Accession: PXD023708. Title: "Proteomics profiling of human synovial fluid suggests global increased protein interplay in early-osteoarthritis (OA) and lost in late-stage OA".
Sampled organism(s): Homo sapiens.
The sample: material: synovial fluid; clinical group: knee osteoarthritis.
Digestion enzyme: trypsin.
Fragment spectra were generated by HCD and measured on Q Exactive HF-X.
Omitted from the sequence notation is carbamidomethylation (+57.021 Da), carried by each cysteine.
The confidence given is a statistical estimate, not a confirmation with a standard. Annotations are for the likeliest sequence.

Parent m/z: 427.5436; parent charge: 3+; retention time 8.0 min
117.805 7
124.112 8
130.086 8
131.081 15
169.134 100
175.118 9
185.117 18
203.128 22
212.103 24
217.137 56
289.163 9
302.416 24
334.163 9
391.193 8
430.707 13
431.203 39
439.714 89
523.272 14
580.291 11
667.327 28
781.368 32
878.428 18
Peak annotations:
y1	175.12
int(PN)	212.10
a2	217.14
y2	289.16
y6²⁺	334.16
y7²⁺	391.19
y8-H2O²⁺	430.71
y8-NH3²⁺	431.20
y8²⁺	439.71
y4	523.27
y5	580.29
y6	667.33
y7	781.37
y8	878.43
Assignment: LMSAPNSGPHNR
P(correct): 0.99
Precursor mass error: -0.1 ppm; Explained intensity: 64%; Organism: Homo sapiens; Precursor neutral mass: 1279.609 Da; Specificity: one end was not made by the enzyme